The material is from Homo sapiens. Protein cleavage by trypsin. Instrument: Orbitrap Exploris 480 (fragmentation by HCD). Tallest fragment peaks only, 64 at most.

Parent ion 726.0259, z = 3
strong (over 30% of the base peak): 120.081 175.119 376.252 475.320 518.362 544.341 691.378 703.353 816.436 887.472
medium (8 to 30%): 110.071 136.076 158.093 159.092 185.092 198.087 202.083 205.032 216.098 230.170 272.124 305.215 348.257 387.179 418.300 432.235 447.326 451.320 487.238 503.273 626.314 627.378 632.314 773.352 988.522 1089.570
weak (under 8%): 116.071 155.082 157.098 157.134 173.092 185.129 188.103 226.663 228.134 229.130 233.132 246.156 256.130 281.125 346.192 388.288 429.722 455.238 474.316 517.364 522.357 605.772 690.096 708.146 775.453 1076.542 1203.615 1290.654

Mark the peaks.
475.320	b2
376.252	b1
703.353	y6
816.436	y7
887.472	y8
175.119	y1
626.314	b3
503.273	y4
988.522	y9
305.215	cleaved tag
632.314	y5
773.352	b4
216.098	int NT
159.092	Imm-W
1089.570	y10
432.235	y3
348.257	a1
272.124	int AEA
158.093	y1-NH3
202.083	int SN
198.087	int NT-H2O
447.326	a2
157.134	int AI-CO
229.130	y2-NH3
246.156	y2
1203.615	y11
155.082	int TA-H2O
185.129	int AI
1290.654	y12
188.103	int NT-CO
173.092	int TA

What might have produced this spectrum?
- (+304.21)-AVC(+47.98)M(+15.99)LSNTTAIAEAWAR 0.90

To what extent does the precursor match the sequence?
From the calculated m/z, 726.0281, an error of -3.0 ppm follows.